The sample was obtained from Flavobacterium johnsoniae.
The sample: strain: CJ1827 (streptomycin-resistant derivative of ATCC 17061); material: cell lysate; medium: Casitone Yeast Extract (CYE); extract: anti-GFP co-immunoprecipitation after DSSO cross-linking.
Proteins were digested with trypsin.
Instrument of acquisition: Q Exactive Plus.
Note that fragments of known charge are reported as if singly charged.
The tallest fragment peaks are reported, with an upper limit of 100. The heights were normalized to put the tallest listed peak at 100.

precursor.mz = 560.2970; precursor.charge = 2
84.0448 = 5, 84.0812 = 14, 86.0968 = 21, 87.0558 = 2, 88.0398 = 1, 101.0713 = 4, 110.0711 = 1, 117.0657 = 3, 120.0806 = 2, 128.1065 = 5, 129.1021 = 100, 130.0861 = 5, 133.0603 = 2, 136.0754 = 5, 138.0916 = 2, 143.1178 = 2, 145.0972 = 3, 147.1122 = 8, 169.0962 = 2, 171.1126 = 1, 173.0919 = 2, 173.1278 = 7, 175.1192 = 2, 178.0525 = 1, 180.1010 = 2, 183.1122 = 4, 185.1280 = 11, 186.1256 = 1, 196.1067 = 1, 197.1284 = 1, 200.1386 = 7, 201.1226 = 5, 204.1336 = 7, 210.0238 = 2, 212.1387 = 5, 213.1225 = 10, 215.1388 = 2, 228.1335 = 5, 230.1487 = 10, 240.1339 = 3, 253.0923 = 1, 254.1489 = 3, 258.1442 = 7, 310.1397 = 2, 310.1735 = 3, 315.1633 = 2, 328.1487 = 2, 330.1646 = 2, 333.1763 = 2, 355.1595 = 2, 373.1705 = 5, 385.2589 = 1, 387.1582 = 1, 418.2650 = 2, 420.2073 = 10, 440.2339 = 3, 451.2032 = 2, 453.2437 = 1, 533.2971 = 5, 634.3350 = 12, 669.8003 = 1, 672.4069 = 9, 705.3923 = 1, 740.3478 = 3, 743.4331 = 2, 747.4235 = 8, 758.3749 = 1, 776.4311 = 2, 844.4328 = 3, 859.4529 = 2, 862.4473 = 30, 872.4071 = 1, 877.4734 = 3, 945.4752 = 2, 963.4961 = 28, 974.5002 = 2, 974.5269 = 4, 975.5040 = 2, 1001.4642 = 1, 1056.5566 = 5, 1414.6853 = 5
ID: (cam)-VTDLTLSEGK, probability 0.80 / other, probability 0.20
Interpreted peaks:
84.04  Imm-E-H2O
84.08  Imm-K-NH3
86.10  Imm-L/I
88.04  Imm-D
129.10  a1
130.09  y1-NH3
147.11  y1
173.13  int(LS-CO)
183.11  int(LS-H2O)
197.13  int(LT-H2O)
201.12  int(LS)
204.13  y2
215.14  int(LT)
230.15  a2
240.13  b2-H2O
258.14  b2
315.16  y3-H2O
330.16  int(TDL)
333.18  y3
355.16  b3-H2O
373.17  b3
420.21  y4
634.34  y6
747.42  y7
844.43  y8-H2O
862.45  y8
963.50  y9